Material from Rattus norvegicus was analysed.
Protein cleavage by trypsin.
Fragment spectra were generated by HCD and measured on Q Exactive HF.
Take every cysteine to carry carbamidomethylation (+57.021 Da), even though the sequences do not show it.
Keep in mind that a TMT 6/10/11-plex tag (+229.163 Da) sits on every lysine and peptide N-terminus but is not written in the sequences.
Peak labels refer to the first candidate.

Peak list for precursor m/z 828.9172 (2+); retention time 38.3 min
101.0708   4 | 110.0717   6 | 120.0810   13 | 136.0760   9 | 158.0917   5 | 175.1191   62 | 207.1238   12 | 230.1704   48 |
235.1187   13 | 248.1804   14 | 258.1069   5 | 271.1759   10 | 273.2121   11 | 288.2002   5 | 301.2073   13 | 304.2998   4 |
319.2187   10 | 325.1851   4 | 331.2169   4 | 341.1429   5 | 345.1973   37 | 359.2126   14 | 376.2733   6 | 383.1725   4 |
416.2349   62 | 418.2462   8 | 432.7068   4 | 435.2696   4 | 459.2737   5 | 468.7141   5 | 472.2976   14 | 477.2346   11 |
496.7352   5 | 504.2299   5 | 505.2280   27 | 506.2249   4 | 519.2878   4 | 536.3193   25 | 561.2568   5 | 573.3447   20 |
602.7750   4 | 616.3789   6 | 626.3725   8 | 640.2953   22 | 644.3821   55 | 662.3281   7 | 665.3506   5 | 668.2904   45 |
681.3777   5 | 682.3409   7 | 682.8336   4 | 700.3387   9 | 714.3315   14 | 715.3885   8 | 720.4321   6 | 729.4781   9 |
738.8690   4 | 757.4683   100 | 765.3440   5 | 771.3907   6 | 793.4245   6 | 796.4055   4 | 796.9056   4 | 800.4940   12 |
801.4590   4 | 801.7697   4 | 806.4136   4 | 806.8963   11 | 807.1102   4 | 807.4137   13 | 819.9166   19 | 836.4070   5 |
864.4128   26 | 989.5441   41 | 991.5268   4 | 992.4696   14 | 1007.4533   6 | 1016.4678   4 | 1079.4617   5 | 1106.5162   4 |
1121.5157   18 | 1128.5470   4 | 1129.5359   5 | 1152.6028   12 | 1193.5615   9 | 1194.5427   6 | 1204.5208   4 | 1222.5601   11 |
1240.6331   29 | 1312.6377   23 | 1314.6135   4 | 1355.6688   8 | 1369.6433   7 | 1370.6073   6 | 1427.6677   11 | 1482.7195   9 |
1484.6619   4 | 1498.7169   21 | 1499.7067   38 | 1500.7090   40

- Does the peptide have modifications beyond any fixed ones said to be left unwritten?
  None.

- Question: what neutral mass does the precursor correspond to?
  1655.820 Da, from (m/z − 1.00728) × 2.

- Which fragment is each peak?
  - immonium Q, 101.0708
- immonium F, 120.0810
- immonium Y, 136.0760
- y1-NH3, 158.0917
- y1, 175.1191
- tag ion, 230.1704
- y2-NH3, 271.1759
- y2, 288.2002
- internal PVQ, 325.1851
- b1, 345.1973
- y3-NH3, 418.2462
- y3, 435.2696
- a2, 477.2346
- b2, 505.2280
- internal QETF, 506.2249
- y4-NH3, 519.2878
- y4, 536.3193
- a3, 640.2953
- b3, 668.2904
- b4, 765.3440
- y6, 793.4245
- prec-H2O++, 819.9166
- b5, 864.4128
- y8, 989.5441
- b6, 992.4696
- b7, 1121.5157
- y9, 1152.6028
- b8, 1222.5601
- y10, 1312.6377
- b9, 1369.6433
- b10, 1482.7195

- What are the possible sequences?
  {"DCYPVQETFIR": "99%"}

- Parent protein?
  Mammalian ependymin-related protein 1 (Epdr1, Q5XII0), residues 171 to 181.

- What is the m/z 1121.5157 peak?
  Peak at m/z 1121.5157, assigned b7: the first 7 residues (DCYPVQE), charge 1+.

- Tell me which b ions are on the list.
  b1, b2, b3, b4, b5, b6, b7, b8, b9 and b10.

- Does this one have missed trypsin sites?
  No missed cleavages.